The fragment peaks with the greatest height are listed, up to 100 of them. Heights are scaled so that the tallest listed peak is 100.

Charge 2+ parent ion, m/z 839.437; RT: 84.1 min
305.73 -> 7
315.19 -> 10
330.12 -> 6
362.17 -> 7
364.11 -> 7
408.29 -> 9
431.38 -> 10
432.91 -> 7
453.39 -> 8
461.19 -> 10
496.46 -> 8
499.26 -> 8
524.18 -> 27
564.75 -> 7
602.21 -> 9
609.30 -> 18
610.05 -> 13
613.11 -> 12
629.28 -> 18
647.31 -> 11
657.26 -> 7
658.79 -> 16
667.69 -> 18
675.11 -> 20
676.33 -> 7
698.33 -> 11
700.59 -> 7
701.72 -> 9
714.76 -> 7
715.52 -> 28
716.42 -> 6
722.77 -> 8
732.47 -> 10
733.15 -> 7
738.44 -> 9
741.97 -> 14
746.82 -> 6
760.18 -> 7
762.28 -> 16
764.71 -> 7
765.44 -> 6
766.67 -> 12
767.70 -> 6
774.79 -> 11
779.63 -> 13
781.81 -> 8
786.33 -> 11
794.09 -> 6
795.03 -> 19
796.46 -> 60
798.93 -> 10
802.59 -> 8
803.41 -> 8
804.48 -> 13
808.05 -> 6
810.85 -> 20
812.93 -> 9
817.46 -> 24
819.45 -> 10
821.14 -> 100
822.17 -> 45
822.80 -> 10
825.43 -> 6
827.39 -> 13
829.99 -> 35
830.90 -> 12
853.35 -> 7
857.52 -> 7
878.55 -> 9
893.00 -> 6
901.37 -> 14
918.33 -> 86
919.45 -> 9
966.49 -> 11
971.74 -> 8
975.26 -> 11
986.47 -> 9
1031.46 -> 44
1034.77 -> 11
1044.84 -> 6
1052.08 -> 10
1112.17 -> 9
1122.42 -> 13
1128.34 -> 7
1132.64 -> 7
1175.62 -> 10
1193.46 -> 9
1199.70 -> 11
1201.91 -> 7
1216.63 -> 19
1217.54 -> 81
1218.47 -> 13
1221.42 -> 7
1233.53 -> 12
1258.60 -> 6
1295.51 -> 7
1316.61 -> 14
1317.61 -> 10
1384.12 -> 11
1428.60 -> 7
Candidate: TFLVWINEEDHLR(+6.02) (high, 99%)
PTMs: a heavy SILAC label on R13
Chemical formula: C71[13C]6H114N20O22
Bond coverage: 8 of 12
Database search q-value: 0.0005
Protein match: Creatine kinase B-type (Ckb, Q04447)
Position in protein: 224-236
Species: Mus musculus
Observed mass: 1676.859 Da
Residues the ladder does not order: T1-F2, H11-R13
Annotated peaks: b3 362.17, y3 431.38, b4 461.19, y9 2+ 609.30, b5-H2O 629.28, b5 647.31, y5-H2O 657.26, y10 2+ 658.79, y11 2+ 715.52, y6-H2O 786.33, y6 804.48, parent-H2O 2+ 829.99, b7-NH3 857.52, y7-NH3 901.37, y7 918.33, y7 13C 919.45, b8-NH3 986.47, y8 1031.46, b9 1132.64, y9 1217.54, y9 13C 1218.47, y10 1316.61, y10 13C 1317.61

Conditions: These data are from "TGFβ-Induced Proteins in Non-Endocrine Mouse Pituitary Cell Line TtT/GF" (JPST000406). The sample analysed here came from Mus musculus. Recorded for this sample: strain: TtT/GF; material: cultured cells; silac mix: vehicle (light) and TGFβ (heavy); fraction: fraction 5. Protein digestion was performed with trypsin. Measured on LTQ Orbitrap. Fragment tolerance: 0.5 m/z.